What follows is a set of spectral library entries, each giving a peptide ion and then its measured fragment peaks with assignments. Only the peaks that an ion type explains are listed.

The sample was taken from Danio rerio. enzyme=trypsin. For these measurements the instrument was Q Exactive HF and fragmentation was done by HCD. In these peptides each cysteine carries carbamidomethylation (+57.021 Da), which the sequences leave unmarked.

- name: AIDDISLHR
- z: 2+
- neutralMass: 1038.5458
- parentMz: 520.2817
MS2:
110.072 ... 4 <imm H>
157.134 ... 94 <a2>
158.093 ... 1 <y1-NH3>
175.119 ... 15 <y1>
185.129 ... 24 <b2>
201.124 ... 4 <internal IS>
229.119 ... 4 <internal ID>
231.061 ... 2 <internal DD>
295.152 ... 3 <y2-NH3>
300.156 ... 6 <b3>
312.179 ... 7 <y2>
313.190 ... 1 <y5(2+)>
344.146 ... 6 <internal IDD>
370.707 ... 2 <y6(2+)>
415.183 ... 11 <b4>
425.262 ... 7 <y3>
428.221 ... 7 <y7(2+)>
484.762 ... 5 <y8(2+)>
494.282 ... 2 <y4-H2O>
495.269 ... 2 <y4-NH3>
511.282 ... 1 <parent-H2O(2+)>
512.295 ... 39 <y4>
625.380 ... 28 <y5>
723.379 ... 1 <y6-NH3>
740.407 ... 26 <y6>
837.420 ... 4 <y7-H2O>
838.410 ... 6 <y7-NH3>
855.434 ... 100 <y7>
968.517 ... 2 <y8>
Probability: 0.99

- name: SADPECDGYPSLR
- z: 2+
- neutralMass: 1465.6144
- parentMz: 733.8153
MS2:
131.082 ... 15 <a2>
159.077 ... 28 <b2>
173.129 ... 10 <internal SL-CO>
175.120 ... 17 <y1>
185.093 ... 12 <internal PS>
199.108 ... 16 <internal PE-CO>
201.124 ... 8 <internal SL>
213.087 ... 10 <internal DP>
227.103 ... 28 <internal PE>
274.104 ... 22 <b3>
342.131 ... 9 <internal DPE>
375.234 ... 8 <y3>
387.136 ... 7 <internal PEC>
472.289 ... 73 <y4>
502.158 ... 10 <internal DPEC>
548.745 ... 6 <y9(2+)>
597.267 ... 100 <y10(2+)>
692.378 ... 33 <y6>
807.399 ... 37 <y7>
967.434 ... 66 <y8>
1096.475 ... 25 <y9>
1193.531 ... 48 <y10>
Probability: 0.99

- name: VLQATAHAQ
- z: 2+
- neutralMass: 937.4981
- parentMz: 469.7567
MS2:
110.072 ... 36 <imm H>
147.077 ... 9 <y1>
185.165 ... 100 <a2>
213.160 ... 34 <b2>
354.676 ... 25 <y7-H2O(2+)>
355.174 ... 29 <y3>
426.215 ... 12 <y4>
509.249 ... 8 <y5-H2O>
527.256 ... 19 <y5>
580.285 ... 13 <y6-H2O>
598.293 ... 39 <y6>
708.350 ... 21 <y7-H2O>
709.331 ... 40 <y7-NH3>
726.360 ... 36 <y7>
839.444 ... 7 <y8>
Probability: 0.99

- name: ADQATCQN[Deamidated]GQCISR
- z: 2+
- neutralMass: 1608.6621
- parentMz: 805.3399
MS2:
133.043 ... 8 <imm C(cam)>
159.076 ... 6 <a2>
175.119 ... 25 <y1>
187.071 ... 25 <b2>
200.104 ... 10 <internal QA>
244.093 ... 9 <internal DQ>
262.087 ... 7 <internal TC>
262.151 ... 46 <y2>
287.135 ... 4 <a3>
297.120 ... 7 <b3-H2O>
298.103 ... 6 <b3-NH3>
315.131 ... 66 <b3>
358.174 ... 5 <a4>
375.236 ... 17 <y3>
386.168 ... 26 <b4>
469.207 ... 14 <b5-H2O>
487.216 ... 17 <b5>
535.267 ... 24 <y4>
629.231 ... 9 <b6-H2O>
647.247 ... 5 <b6>
663.329 ... 7 <y5>
720.345 ... 63 <y6>
796.830 ... 5 <parent-NH3(2+)>
818.349 ... 8 <y7-NH3>
835.374 ... 97 <y7>
945.429 ... 7 <y8-H2O>
946.410 ... 19 <y8-NH3>
963.432 ... 63 <y8>
1123.462 ... 77 <y9>
1207.487 ... 9 <y10-NH3>
1224.509 ... 100 <y10>
1295.551 ... 44 <y11>
Probability: 0.99